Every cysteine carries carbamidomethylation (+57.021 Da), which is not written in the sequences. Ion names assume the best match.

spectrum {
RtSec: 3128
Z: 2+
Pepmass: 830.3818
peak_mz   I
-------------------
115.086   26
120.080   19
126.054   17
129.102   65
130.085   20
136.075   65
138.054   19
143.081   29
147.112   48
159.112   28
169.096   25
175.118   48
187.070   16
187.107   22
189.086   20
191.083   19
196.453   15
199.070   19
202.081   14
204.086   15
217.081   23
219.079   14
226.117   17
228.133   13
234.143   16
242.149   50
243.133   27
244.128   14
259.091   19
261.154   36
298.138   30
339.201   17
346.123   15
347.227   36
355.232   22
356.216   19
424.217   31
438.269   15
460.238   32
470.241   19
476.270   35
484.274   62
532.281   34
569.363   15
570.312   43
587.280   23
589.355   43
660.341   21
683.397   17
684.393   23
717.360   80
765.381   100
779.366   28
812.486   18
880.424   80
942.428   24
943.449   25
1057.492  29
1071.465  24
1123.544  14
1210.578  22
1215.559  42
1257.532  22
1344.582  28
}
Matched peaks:
  129.102 y(1)-H2O
  130.085 y(1)-NH3
  136.075 imm Y
  147.112 y(1)
  159.112 a(2)
  169.096 b(2)-H2O
  187.107 b(2)
  244.128 y(2)-NH3
  261.154 y(2)
  298.138 b(3)-H2O
  346.123 internal-SEE
  424.217 y(3)
  587.280 y(4)
  943.449 y(7)
  1057.492 y(8)
  1215.559 y(10)
Shortlist:
1. VSEEGTNLNEYYNK	99%
Modifications: none
Elemental formula: C71H106N18O28
Monoisotopic mass: 1658.7424 Da
Error: +4.0 ppm
Intensity explained: 28%
Bonds covered: 8 of 13
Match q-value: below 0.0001
Protein: Activating signal cointegrator 1 (TRIP4, A0A671V6J8)
Species: Sparus aurata
Observed mass: 1658.749 Da
Residues whose order the peaks leave open: V1-S2, G5-T6, L8-E10
Apparently also in the isolation window: SNDSGEEYSTTWER/2 at m/z 830.84, with y(1) 175.118, b(2) 202.081, y(6) 779.366, y(7) 942.428, y(8) 1071.465, y(10) 1257.532

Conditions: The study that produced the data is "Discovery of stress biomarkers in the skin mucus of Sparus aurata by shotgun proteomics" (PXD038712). Sample source (organism): Sparus aurata. The digestion used trypsin. The instrument was Q Exactive.